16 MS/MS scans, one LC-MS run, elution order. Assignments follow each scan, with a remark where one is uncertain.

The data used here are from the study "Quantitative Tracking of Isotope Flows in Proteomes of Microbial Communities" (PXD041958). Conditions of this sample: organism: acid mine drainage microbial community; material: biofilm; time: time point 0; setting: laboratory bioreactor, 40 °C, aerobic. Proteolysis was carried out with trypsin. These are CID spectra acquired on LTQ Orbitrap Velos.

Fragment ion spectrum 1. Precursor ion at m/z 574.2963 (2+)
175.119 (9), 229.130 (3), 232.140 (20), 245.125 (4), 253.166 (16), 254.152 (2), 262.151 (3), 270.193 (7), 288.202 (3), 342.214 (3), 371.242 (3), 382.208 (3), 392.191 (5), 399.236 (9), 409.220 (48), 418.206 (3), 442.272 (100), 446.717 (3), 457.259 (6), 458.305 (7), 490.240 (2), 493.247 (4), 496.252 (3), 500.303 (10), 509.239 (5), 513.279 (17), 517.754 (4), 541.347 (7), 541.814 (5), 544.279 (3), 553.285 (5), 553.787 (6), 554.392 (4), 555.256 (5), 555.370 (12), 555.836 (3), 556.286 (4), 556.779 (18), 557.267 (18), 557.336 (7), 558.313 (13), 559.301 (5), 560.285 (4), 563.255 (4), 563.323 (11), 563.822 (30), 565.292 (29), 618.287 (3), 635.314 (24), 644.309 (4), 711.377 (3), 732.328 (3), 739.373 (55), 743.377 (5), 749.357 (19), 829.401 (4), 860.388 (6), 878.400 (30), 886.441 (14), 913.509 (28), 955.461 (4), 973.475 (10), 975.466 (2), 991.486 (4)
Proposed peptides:
* LRENPEFSR - very strong, 99%
Order taken from the database: P5-E6
Fragment matches: 175.119 y1; 262.151 y2; 409.220 y3; 635.314 y5; 749.357 y6; 878.400 y7; 517.754 y8 2+; 270.193 b2; 399.236 b3; 513.279 b4; 739.373 b6; 886.441 b7; 973.475 b8; 245.125 y2-NH3; 392.191 y3-NH3; 618.287 y5-NH3; 732.328 y6-NH3; 860.388 y7-H2O; 509.239 y8-NH3 2+; 253.166 b2-NH3; 382.208 b3-NH3; 496.252 b4-NH3; 955.461 b8-H2O; 371.242 a3; 711.377 a6; 565.292 precursor-H2O 2+

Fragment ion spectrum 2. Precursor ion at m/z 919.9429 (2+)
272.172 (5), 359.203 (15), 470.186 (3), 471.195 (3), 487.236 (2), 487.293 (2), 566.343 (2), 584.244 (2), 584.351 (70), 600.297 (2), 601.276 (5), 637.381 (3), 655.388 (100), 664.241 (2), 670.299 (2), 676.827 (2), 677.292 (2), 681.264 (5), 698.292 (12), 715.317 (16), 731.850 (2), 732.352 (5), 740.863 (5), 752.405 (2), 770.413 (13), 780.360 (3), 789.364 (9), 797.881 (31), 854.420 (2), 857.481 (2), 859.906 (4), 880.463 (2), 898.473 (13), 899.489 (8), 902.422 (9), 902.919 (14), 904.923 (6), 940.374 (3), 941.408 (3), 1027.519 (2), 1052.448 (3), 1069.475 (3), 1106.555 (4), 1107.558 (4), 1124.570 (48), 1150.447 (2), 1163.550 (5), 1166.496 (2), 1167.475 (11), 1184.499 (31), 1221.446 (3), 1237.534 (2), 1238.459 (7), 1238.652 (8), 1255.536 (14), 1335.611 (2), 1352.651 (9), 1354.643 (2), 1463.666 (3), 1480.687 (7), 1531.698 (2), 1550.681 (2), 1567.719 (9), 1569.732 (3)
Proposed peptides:
* MINQNNPEQDAPKSPR - very strong, 99%
Order taken from the database: P15-R16
Fragment matches: 272.172 y2; 359.203 y3; 487.293 y4; 584.351 y5; 655.388 y6; 770.413 y7; 898.473 y8; 1027.519 y9; 1124.570 y10; 1352.651 y12; 676.827 y12 2+; 740.863 y13 2+; 797.881 y14 2+; 854.420 y15 2+; 487.236 b4; 601.276 b5; 715.317 b6; 941.408 b8; 1069.475 b9; 1184.499 b10; 1255.536 b11; 1480.687 b13; 1567.719 b14; 566.343 y5-H2O; 637.381 y6-H2O; 752.405 y7-H2O; 880.463 y8-H2O; 1106.555 y10-H2O; 1335.611 y12-NH3; 732.352 y13-NH3 2+; 789.364 y14-NH3 2+; 584.244 b5-NH3; 698.292 b6-NH3; 1052.448 b9-NH3; 1166.496 b10-H2O; 1167.475 b10-NH3; 1237.534 b11-H2O; 1463.666 b13-NH3; 731.850 b13-H2O 2+; 1550.681 b14-NH3; 470.186 int PEQD; 471.195 int NQNN; 1107.558 y10-H2O M+1

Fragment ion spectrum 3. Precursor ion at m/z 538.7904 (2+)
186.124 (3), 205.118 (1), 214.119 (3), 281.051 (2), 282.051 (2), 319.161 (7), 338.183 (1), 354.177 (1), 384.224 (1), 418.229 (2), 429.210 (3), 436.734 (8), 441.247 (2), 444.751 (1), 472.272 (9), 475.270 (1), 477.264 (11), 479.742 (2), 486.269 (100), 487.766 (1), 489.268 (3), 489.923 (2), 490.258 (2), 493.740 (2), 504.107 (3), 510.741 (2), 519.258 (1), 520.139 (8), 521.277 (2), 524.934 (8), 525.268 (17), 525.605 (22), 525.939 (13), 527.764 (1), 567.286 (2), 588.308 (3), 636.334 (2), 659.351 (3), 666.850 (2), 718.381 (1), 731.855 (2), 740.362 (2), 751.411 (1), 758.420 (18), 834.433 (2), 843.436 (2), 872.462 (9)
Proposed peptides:
* KNPTFAVNVS - very strong, 99%
Order taken from the database: K1-N2, P3-T4
Fragment matches: 205.118 y2; 319.161 y3; 418.229 y4; 489.268 y5; 636.334 y6; 834.433 y8; 441.247 b4; 588.308 b5; 659.351 b6; 758.420 b7; 872.462 b8; 436.734 b8 2+; 486.269 b9 2+; 477.264 b9-H2O 2+; 186.124 int VN-CO; 214.119 int VN; 384.224 int AVNV

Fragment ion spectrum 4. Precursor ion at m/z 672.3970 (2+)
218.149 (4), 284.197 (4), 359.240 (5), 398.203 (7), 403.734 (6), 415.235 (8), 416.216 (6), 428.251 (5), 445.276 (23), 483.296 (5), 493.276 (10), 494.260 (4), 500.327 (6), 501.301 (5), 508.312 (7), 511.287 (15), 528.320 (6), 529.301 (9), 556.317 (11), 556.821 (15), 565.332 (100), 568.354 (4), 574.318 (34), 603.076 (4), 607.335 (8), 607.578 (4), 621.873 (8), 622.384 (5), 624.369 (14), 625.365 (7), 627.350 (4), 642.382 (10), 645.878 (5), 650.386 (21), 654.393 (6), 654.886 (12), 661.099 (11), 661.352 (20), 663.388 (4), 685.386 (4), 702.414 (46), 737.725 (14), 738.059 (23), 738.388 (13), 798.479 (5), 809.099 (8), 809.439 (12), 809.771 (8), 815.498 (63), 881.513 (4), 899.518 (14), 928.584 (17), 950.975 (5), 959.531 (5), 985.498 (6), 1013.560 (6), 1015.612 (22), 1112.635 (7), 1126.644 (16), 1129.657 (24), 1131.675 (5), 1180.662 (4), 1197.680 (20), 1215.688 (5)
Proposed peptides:
* TLNSLLKENLAK - very strong, 99%
Order taken from the database: none
Fragment matches: 218.149 y2; 445.276 y4; 574.318 y5; 702.414 y6; 815.498 y7; 928.584 y8; 1015.612 y9; 508.312 y9 2+; 1129.657 y10; 565.332 y10 2+; 621.873 y11 2+; 416.216 b4; 529.301 b5; 642.382 b6; 899.518 b8; 1013.560 b9; 1126.644 b10; 1197.680 b11; 428.251 y4-NH3; 685.386 y6-NH3; 1112.635 y10-NH3; 556.821 y10-NH3 2+; 398.203 b4-H2O; 511.287 b5-H2O; 624.369 b6-H2O; 881.513 b8-H2O; 1180.662 b11-NH3; 501.301 a5; 663.388 precursor-H2O 2+

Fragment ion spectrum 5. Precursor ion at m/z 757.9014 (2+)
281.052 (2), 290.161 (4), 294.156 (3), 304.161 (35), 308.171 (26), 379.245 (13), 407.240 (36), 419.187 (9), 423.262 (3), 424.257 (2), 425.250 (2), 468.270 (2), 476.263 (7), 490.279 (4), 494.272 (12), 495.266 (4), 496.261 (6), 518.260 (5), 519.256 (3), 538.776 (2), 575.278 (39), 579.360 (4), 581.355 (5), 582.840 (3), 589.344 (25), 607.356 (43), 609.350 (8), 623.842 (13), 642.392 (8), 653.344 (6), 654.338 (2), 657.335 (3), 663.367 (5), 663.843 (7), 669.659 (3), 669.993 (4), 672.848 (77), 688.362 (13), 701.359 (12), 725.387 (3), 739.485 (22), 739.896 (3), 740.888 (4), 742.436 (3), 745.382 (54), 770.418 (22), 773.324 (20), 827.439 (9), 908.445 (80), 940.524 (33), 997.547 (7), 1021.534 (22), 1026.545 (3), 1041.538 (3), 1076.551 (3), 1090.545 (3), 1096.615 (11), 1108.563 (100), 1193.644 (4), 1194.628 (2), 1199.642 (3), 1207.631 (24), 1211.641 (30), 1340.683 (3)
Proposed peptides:
* IGHVSIYGLGVDER - very strong, 99%
Order taken from the database: none
Fragment matches: 304.161 y2; 419.187 y3; 518.260 y4; 575.278 y5; 688.362 y6; 745.382 y7; 908.445 y8; 1021.534 y9; 1108.563 y10; 1207.631 y11; 672.848 y12 2+; 701.359 y13 2+; 308.171 b3; 407.240 b4; 494.272 b5; 607.356 b6; 770.418 b7; 827.439 b8; 940.524 b9; 997.547 b10; 1096.615 b11; 1211.641 b12; 1340.683 b13; 1090.545 y10-H2O; 663.843 y12-H2O 2+; 290.161 b3-H2O; 476.263 b5-H2O; 589.344 b6-H2O; 379.245 a4; 579.360 a6; 294.156 int GHV

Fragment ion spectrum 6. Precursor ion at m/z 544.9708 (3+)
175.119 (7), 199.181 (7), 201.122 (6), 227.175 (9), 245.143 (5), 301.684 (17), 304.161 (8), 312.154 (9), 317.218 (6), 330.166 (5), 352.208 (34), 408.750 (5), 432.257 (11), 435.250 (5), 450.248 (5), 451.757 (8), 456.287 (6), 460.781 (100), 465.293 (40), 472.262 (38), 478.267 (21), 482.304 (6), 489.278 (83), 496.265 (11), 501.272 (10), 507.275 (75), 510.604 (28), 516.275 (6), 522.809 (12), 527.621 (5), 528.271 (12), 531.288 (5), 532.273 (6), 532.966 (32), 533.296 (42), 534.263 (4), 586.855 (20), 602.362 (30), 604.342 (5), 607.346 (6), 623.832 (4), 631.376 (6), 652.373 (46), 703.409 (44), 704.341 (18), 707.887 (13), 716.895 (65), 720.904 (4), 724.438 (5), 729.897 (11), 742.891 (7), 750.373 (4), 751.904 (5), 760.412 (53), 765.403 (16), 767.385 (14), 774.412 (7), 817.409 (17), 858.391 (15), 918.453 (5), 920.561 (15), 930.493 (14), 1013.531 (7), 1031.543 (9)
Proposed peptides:
* LSEMKDLITLGKER - very strong, 99%
Order taken from the database: none
Fragment matches: 175.119 y1; 304.161 y2; 432.257 y3; 489.278 y4; 245.143 y4 2+; 602.362 y5; 301.684 y5 2+; 703.409 y6; 352.208 y6 2+; 408.750 y7 2+; 465.293 y8 2+; 522.809 y9 2+; 586.855 y10 2+; 652.373 y11 2+; 435.250 y11 3+; 716.895 y12 2+; 478.267 y12 3+; 760.412 y13 2+; 201.122 b2; 330.166 b3; 817.409 b7; 930.493 b8; 1031.543 b9; 516.275 b9 2+; 729.897 b13 2+; 456.287 y8-H2O 2+; 707.887 y12-H2O 2+; 751.904 y13-NH3 2+; 312.154 b3-H2O; 1013.531 b9-H2O; 507.275 b9-H2O 2+; 199.181 int LI-CO; 227.175 int LI

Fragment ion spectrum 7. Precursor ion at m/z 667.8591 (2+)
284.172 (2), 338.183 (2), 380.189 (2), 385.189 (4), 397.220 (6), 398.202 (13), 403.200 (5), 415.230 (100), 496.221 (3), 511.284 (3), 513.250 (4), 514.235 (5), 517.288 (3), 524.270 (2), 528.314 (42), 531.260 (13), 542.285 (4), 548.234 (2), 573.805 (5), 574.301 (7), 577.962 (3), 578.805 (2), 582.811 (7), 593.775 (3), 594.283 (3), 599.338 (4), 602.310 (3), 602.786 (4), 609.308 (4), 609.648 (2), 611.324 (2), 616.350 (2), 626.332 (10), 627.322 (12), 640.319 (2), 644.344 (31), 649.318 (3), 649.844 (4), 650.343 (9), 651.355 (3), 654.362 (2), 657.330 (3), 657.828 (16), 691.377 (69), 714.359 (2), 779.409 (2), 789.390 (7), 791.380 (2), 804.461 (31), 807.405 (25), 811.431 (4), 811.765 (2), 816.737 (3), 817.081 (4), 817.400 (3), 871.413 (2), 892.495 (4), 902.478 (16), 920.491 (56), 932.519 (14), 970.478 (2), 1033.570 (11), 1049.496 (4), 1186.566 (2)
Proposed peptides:
* IGMTQIYLPNGK - very strong, 99%
Order taken from the database: P9-K12
Fragment matches: 415.230 y4; 528.314 y5; 691.377 y6; 804.461 y7; 932.519 y8; 1033.570 y9; 517.288 y9 2+; 582.811 y10 2+; 611.324 y11 2+; 403.200 b4; 531.260 b5; 644.344 b6; 807.405 b7; 920.491 b8; 397.220 y4-H2O; 398.202 y4-NH3; 511.284 y5-NH3; 573.805 y10-H2O 2+; 602.310 y11-H2O 2+; 385.189 b4-H2O; 513.250 b5-H2O; 514.235 b5-NH3; 626.332 b6-H2O; 627.322 b6-NH3; 789.390 b7-H2O; 902.478 b8-H2O; 616.350 a6; 779.409 a7; 892.495 a8; 574.301 y10-H2O 2+ M+1

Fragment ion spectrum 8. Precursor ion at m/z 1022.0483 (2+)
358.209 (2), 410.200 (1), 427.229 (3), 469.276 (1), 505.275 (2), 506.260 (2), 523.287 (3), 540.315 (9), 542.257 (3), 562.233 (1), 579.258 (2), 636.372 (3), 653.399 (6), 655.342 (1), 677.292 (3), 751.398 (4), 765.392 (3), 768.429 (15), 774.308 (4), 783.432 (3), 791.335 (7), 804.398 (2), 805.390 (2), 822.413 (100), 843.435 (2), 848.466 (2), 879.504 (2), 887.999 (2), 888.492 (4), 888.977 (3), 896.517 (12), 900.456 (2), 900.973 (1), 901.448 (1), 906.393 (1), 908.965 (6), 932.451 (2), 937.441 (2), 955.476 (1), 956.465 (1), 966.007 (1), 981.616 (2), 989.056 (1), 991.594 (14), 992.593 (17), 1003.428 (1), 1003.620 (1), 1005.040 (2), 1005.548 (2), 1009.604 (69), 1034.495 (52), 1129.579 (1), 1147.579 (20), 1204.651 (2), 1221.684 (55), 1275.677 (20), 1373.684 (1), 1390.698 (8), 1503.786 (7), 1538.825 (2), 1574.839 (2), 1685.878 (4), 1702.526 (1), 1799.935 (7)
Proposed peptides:
* IINQALDKIPDGPYFNPK - very strong, 99%
Order taken from the database: N3-Q4, P13-Y14, P17-K18
Fragment matches: 358.209 y3; 505.275 y4; 765.392 y6; 822.413 y7; 937.441 y8; 1034.495 y9; 1147.579 y10; 1275.677 y11; 1390.698 y12; 1503.786 y13; 908.965 y16 2+; 469.276 b4; 540.315 b5; 653.399 b6; 768.429 b7; 896.517 b8; 1009.604 b9; 1221.684 b11; 1538.825 b14; 1685.878 b15; 1799.935 b16; 805.390 y7-NH3; 1373.684 y12-NH3; 523.287 b5-NH3; 636.372 b6-NH3; 751.398 b7-NH3; 991.594 b9-H2O; 1204.651 b11-NH3; 981.616 a9; 427.229 int INQA; 677.292 int PDGPYF; 992.593 b9-H2O M+1

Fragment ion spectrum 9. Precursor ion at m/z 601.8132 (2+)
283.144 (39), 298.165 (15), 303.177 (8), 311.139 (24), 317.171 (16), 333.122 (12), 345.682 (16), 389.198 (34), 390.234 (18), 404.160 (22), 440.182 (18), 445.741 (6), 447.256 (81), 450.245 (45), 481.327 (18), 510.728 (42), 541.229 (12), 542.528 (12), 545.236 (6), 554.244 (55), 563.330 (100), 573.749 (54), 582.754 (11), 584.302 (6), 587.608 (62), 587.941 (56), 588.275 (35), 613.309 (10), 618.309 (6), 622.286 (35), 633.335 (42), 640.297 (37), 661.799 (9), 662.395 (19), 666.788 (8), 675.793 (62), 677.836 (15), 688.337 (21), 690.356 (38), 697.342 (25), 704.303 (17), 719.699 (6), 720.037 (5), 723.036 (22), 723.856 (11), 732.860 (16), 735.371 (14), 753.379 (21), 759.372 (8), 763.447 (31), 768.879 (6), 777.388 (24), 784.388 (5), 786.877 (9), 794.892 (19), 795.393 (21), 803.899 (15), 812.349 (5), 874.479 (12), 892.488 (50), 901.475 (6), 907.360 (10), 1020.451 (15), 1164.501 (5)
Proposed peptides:
* YFETVIFQR - very strong, 98%
Order taken from the database: Y1-F2, Q8-R9
Fragment matches: 303.177 y2; 450.245 y3; 563.330 y4; 662.395 y5; 763.447 y6; 892.488 y7; 311.139 b2; 440.182 b3; 541.229 b4; 640.297 b5; 753.379 b6; 874.479 y7-H2O; 622.286 b5-H2O; 735.371 b6-H2O; 283.144 a2

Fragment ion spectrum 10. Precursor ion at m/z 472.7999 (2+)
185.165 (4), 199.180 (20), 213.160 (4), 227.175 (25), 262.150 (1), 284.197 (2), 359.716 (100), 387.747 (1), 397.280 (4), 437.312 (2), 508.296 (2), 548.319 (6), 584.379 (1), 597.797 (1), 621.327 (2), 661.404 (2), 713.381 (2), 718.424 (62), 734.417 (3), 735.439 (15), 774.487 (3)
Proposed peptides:
* ILPLFVSR - very strong, 98%
Order taken from the database: P3-L4, S7-R8
Fragment matches: 262.150 y2; 718.424 y6; 359.716 y6 2+; 227.175 b2; 437.312 b4; 584.379 b5; 199.180 a2

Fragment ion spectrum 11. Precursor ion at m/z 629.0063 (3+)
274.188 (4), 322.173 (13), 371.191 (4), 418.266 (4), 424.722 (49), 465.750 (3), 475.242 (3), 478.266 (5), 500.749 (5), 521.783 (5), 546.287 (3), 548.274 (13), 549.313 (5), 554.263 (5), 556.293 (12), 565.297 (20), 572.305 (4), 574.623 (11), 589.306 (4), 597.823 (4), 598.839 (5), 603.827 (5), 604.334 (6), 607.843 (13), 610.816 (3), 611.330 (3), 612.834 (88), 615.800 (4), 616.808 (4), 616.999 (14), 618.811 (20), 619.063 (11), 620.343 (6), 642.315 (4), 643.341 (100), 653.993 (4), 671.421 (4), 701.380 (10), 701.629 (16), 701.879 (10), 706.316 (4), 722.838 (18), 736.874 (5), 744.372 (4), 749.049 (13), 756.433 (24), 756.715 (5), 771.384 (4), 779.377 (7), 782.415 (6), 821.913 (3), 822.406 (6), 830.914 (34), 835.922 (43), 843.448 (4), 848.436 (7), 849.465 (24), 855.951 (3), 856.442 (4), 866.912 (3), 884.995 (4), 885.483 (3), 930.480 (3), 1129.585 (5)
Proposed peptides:
* YHSLIVLESSLPEEIR - strong, 90%
Order taken from the database: Y1-E8, E13-I15
Fragment matches: 546.287 y4; 643.341 y5; 322.173 y5 2+; 843.448 y7; 930.480 y8; 465.750 y8 2+; 478.266 b8 2+; 521.783 b9 2+; 1129.585 b10; 565.297 b10 2+; 855.951 b15 2+; 556.293 b10-H2O 2+; 612.834 b11-H2O 2+

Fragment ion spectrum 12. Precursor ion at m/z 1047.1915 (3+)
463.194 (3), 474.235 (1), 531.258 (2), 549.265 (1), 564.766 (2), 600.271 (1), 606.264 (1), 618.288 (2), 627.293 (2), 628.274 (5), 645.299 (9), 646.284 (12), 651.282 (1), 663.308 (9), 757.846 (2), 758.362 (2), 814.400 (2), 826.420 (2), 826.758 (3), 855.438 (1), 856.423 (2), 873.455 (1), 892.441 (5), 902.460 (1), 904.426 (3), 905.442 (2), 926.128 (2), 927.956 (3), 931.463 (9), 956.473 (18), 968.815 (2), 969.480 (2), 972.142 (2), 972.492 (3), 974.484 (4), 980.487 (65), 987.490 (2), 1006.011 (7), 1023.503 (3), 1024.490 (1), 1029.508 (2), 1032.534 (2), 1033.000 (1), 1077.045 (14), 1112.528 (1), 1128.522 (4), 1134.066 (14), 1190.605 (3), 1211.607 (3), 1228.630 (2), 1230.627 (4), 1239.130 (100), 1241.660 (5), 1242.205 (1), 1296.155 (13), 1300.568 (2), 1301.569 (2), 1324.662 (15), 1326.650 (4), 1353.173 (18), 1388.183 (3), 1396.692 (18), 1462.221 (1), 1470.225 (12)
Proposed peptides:
* TVFSGGNPLNAAVGAGVLTLGDSHGGAIEQCAR - very strong, 99%
Order taken from the database: T1-V2, G16-V17, T19-L20, G21-D22, S23-H24, G25-I28, E29-R33
Fragment matches: 606.264 y5; 904.426 y9; 1128.522 y11; 564.766 y11 2+; 1300.568 y13; 757.846 y15 2+; 814.400 y16 2+; 892.441 y18 2+; 927.956 y19 2+; 956.473 y20 2+; 1006.011 y21 2+; 1077.045 y23 2+; 1134.066 y24 2+; 1190.605 y25 2+; 1239.130 y26 2+; 1296.155 y27 2+; 1324.662 y28 2+; 1353.173 y29 2+; 1396.692 y30 2+; 931.463 y30 3+; 1470.225 y31 2+; 980.487 y31 3+; 549.265 b6; 663.308 b7; 873.455 b9; 987.490 b10; 1228.630 b13; 1033.000 y22-NH3 2+; 1230.627 y26-NH3 2+; 1388.183 y30-NH3 2+; 474.235 b5-H2O; 531.258 b6-H2O; 645.299 b7-H2O; 646.284 b7-NH3; 855.438 b9-H2O; 856.423 b9-NH3; 969.480 b10-H2O; 1112.528 b12-NH3; 1211.607 b13-NH3; 1301.569 y13 M+1

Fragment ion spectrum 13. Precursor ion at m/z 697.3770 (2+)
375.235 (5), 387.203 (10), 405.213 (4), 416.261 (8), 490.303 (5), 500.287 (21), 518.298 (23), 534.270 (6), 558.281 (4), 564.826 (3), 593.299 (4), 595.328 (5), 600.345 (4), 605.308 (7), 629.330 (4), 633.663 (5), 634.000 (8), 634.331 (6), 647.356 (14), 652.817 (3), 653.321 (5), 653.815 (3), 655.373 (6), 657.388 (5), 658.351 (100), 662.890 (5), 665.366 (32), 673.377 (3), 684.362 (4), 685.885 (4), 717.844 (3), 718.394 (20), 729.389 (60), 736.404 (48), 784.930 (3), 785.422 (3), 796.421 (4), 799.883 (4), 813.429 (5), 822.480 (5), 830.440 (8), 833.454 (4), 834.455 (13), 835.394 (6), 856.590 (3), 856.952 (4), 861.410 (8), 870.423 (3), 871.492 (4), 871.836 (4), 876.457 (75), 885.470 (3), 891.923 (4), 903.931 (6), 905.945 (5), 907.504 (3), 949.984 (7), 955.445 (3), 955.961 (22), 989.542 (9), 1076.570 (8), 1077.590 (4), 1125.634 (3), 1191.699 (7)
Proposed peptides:
* GFLSLFAPGELSR - very strong, 99%
Order taken from the database: G1-F2, G9-E10, L11-R13
Fragment matches: 375.235 y3; 658.351 y6; 729.389 y7; 876.457 y8; 989.542 y9; 1076.570 y10; 595.328 y11 2+; 405.213 b4; 518.298 b5; 665.366 b6; 736.404 b7; 833.454 b8; 387.203 b4-H2O; 500.287 b5-H2O; 647.356 b6-H2O; 718.394 b7-H2O; 490.303 a5

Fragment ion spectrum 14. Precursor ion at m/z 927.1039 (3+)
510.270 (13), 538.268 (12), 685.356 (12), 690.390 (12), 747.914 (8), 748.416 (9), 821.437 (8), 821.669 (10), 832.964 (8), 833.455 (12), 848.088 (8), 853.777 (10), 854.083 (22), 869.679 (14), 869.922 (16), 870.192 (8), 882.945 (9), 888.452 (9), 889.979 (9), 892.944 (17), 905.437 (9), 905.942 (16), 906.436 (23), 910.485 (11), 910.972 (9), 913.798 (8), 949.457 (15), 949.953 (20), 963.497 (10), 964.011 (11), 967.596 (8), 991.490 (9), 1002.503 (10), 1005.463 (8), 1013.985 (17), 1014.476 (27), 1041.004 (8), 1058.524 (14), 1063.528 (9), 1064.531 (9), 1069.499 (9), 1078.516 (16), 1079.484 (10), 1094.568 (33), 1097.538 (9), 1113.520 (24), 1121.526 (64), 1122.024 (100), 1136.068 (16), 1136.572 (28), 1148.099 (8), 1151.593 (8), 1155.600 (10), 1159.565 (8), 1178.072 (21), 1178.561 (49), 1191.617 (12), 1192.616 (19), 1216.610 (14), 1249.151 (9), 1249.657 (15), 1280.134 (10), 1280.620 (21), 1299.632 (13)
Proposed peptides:
* GYGFISQENGEDIFVHYSAIGGSGFK - weak, 60%
Fragment matches: 685.356 y13 2+; 949.457 y18 2+; 1013.985 y19 2+; 1121.526 y21 2+; 1178.072 y22 2+; 1280.134 y24 2+; 538.268 b5; 1005.463 y19-NH3 2+; 1069.499 y20-NH3 2+; 510.270 a5; 949.953 y18 2+ M+1; 1122.024 y21 2+ M+1

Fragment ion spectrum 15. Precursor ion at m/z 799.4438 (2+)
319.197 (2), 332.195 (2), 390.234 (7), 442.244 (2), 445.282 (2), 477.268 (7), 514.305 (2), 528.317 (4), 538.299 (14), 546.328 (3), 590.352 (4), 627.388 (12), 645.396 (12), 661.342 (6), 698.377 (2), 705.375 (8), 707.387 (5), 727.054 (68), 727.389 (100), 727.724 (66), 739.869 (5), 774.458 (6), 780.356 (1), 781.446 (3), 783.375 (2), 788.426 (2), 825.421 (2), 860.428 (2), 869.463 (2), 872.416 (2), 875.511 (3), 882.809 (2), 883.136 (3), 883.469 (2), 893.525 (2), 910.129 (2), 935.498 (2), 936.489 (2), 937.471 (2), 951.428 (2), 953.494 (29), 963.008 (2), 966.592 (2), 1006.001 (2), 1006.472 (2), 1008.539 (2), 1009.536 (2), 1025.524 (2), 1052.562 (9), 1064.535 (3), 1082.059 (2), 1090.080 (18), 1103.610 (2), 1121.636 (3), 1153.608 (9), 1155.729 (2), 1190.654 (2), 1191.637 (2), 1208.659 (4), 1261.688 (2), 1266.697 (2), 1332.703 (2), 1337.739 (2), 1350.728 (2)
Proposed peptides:
* IAFLTVFTDISAATK - very strong, 99%
Order taken from the database: I1-A2, F7-T8, T14-K15
Fragment matches: 319.197 y3; 390.234 y4; 477.268 y5; 590.352 y6; 705.375 y7; 953.494 y9; 1052.562 y10; 1153.608 y11; 1266.697 y12; 707.387 y13 2+; 332.195 b3; 445.282 b4; 546.328 b5; 645.396 b6; 893.525 b8; 1008.539 b9; 1121.636 b10; 1208.659 b11; 1350.728 b13; 788.426 y8-H2O; 698.377 y13-H2O 2+; 528.317 b5-H2O; 627.388 b6-H2O; 774.458 b7-H2O; 875.511 b8-H2O; 1103.610 b10-H2O; 1190.654 b11-H2O; 1261.688 b12-H2O; 1332.703 b13-H2O; 1009.536 b9 M+1

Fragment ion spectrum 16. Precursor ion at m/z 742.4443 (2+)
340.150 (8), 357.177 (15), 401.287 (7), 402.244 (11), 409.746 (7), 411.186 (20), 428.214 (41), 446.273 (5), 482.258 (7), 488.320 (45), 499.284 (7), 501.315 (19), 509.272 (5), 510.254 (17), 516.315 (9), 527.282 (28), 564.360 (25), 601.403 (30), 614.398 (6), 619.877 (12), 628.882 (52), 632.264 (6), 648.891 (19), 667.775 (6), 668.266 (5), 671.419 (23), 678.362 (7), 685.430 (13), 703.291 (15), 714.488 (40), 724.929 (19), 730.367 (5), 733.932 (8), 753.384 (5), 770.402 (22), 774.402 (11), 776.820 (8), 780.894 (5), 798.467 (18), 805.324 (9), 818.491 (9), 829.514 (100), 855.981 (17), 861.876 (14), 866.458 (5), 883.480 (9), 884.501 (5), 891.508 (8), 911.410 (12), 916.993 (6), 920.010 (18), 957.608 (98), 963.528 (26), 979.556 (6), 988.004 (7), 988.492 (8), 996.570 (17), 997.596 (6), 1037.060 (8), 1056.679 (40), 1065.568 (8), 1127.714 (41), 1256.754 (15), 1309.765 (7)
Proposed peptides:
* NLEAVKDILSLLR - very strong, 99%
Order taken from the database: none
Fragment matches: 401.287 y3; 488.320 y4; 601.403 y5; 714.488 y6; 829.514 y7; 957.608 y8; 1056.679 y9; 1127.714 y10; 564.360 y10 2+; 1256.754 y11; 628.882 y11 2+; 685.430 y12 2+; 357.177 b3; 428.214 b4; 527.282 b5; 770.402 b7; 883.480 b8; 996.570 b9; 1309.765 b12; 619.877 y11-H2O 2+; 340.150 b3-NH3; 411.186 b4-NH3; 509.272 b5-H2O; 510.254 b5-NH3; 753.384 b7-NH3; 866.458 b8-NH3; 499.284 a5; 733.932 precursor-NH3 2+